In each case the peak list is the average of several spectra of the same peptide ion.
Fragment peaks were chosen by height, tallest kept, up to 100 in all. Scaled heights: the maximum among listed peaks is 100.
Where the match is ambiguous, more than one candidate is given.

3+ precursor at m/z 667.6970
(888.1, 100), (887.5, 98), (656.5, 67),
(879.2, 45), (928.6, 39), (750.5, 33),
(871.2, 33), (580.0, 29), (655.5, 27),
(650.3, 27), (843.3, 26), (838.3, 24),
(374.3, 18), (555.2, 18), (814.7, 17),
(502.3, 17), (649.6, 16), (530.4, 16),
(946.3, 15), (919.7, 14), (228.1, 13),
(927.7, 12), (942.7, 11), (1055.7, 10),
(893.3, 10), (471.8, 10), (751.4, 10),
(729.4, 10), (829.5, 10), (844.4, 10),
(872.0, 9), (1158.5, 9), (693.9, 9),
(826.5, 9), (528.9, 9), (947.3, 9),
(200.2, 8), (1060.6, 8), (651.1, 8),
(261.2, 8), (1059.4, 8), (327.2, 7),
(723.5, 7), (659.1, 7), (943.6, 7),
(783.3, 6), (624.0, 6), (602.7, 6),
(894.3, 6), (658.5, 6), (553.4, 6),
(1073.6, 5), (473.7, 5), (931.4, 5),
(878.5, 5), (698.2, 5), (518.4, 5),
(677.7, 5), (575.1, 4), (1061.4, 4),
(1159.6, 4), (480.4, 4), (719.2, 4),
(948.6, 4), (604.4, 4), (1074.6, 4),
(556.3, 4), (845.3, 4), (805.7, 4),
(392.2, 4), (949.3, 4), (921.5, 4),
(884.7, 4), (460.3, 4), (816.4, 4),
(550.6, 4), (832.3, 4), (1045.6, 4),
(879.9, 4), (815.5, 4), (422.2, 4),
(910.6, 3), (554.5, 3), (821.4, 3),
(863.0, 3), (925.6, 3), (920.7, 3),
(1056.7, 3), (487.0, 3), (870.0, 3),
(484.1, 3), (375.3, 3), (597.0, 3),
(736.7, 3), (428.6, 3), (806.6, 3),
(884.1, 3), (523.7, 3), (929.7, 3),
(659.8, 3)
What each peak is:
| m/z | ion |
|---|---|
| 261.2 | y(2) |
| 374.3 | y(3) |
| 502.3 | y(4) |
| 729.4 | y(6) |
| 843.3 | y(7) |
| 942.7 | y(8) |
| 471.8 | y(8)++ |
| 1055.7 | y(9) |
| 838.3 | y(14)++ |
| 887.5 | y(15)++ |
| 228.1 | b(2) |
| 327.2 | b(3) |
| 555.2 | b(5) |
| 783.3 | b(7) |
| 946.3 | b(8) |
| 530.4 | b(9)++ |
| 1158.5 | b(10) |
| 580.0 | b(10)++ |
| 693.9 | b(12)++ |
| 750.5 | b(13)++ |
| 814.7 | b(14)++ |
| 871.2 | b(15)++ |
| 826.5 | y(7)-NH3 |
| 200.2 | a(2) |
| 375.3 | y(3) iso1 |
| 556.3 | b(5) iso1 |
| 844.4 | y(7) iso1 |
| 943.6 | y(8) iso1 |
| 947.3 | b(8) iso1 |
| 1056.7 | y(9) iso1 |
| 1159.6 | b(10) iso1 |
Peptide: NIVDINNYLVNNLQLNK, firm
Elemental formula: C88H145N25O28
Theoretical neutral mass: 2000.0691 Da
Bonds covered: 12 of 16
Organism: Plasmodium falciparum

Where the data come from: Sample species: Plasmodium falciparum. Fragmentation used: CID. Fragment masses are of low resolution, good to about 0.5 m/z.